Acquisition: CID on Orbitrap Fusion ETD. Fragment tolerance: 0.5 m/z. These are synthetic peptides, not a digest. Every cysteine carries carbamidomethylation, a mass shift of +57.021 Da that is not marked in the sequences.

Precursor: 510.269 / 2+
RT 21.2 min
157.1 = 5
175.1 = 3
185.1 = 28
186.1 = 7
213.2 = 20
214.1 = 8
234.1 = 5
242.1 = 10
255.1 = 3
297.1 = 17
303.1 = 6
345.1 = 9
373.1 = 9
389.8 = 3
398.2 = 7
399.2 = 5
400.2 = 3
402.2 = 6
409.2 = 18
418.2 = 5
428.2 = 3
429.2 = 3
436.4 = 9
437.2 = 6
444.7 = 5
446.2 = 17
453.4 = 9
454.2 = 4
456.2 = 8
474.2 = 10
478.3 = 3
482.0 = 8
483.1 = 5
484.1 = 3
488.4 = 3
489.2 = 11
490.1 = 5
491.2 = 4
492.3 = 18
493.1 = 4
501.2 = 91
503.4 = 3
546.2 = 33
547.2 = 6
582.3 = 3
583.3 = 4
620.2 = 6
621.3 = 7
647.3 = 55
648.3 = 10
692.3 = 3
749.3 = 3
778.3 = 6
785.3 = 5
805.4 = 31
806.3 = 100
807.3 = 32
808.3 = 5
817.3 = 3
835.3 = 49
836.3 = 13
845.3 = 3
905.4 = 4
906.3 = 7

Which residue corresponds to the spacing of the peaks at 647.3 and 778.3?
The gap equals 131.0 and corresponds to methionine (M), which has a residue mass of 131.0.

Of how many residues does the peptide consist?
Length: 10 residues.

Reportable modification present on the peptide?
None to report.

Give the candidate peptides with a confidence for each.
LAGMTGSVQR
How sure: confident

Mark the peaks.
175.1 -> y1, 303.1 -> y2, 402.2 -> y3, 489.2 -> y4, 546.2 -> y5, 647.3 -> y6, 778.3 -> y7, 835.3 -> y8, 418.2 -> y8^2+, 906.3 -> y9, 185.1 -> b2, 242.1 -> b3, 373.1 -> b4, 474.2 -> b5, 845.3 -> b9, 409.2 -> y8-H2O^2+, 456.2 -> b5-H2O, 345.1 -> a4, 446.2 -> a5, 501.2 -> precursor-H2O^2+, 547.2 -> y5 isotope, 648.3 -> y6 isotope, 836.3 -> y8 isotope

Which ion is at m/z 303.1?
Peak m/z 303.1 -> y2: the last 2 residues (QR), charge 1+.